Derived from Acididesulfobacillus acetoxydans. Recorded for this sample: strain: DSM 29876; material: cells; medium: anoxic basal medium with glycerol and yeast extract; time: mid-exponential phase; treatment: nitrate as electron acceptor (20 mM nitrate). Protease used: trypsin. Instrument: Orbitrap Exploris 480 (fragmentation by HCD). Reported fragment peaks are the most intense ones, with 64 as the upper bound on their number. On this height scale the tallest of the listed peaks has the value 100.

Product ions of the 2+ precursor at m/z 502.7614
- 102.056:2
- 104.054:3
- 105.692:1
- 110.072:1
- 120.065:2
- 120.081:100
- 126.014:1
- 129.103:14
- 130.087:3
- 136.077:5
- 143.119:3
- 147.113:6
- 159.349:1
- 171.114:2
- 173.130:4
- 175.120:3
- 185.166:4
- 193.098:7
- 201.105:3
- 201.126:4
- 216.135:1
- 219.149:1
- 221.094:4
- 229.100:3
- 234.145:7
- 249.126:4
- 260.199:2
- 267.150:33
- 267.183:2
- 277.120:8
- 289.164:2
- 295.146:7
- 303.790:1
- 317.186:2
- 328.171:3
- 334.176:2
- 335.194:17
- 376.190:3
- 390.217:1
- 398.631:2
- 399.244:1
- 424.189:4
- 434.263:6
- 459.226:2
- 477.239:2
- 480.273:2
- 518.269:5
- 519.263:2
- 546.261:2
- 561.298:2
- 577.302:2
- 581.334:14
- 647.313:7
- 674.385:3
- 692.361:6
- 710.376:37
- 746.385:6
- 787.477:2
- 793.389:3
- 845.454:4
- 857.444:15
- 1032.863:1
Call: FFEFVTSK
ID confidence: 0.99
PTMs: none; Molecular formula: C50H69N9O13; Calculated monoisotopic mass: 1003.5015 Da; Explained intensity: 75%; Backbone bonds with an ion: 7 of 7; Source protein: Bacterial extracellular solute-binding protein (DEACI_0577, A0A8S0XBP5); Protein positions: 325-332; Taxon: Acididesulfobacillus acetoxydans; Measured neutral mass: 1003.508 Da
Assigned peaks: E immonium (102.056); F immonium (120.081); y1-H2O (129.103); y1-NH3 (130.087); y1 (147.113); internal VT-CO (173.130); internal VT (201.126); y2-H2O (216.135); y2 (234.145); internal FE-CO (249.126); a2 (267.150); internal FE (277.120); b2 (295.146); y3-H2O (317.186); y3 (335.194); internal EFV (376.190); b3 (424.189); y4 (434.263); internal EFVT (477.239); y5 (581.334); y6-H2O (692.361); y6 (710.376); y7 (857.444)